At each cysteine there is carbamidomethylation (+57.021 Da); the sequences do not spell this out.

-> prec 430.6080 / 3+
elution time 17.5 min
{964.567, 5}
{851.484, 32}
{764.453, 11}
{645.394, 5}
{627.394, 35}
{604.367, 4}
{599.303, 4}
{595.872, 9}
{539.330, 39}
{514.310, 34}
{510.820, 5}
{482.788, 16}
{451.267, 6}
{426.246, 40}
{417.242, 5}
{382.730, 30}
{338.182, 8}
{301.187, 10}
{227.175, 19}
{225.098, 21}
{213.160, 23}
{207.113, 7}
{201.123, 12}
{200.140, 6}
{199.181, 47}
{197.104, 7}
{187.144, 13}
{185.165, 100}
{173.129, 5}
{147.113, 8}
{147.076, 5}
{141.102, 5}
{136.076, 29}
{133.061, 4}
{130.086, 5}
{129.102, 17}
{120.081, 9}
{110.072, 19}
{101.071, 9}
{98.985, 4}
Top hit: unassigned

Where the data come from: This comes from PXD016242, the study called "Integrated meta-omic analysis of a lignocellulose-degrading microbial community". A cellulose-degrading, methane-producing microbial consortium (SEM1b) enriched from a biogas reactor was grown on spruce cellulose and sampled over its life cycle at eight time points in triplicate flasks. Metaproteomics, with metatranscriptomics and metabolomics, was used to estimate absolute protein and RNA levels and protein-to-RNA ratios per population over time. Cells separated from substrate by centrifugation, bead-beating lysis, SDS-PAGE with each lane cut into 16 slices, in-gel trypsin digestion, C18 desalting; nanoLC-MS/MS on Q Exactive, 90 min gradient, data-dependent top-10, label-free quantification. Conditions of this sample: organism: SEM1b microbial consortium (Ruminiclostridium thermocellum, Coprothermobacter proteolyticus, Methanothermobacter thermautotrophicus and others); material: cells from culture; medium: spruce cellulose medium; time: 38 h. Proteins were proteolysed with trypsin. Measured on Q Exactive (HCD).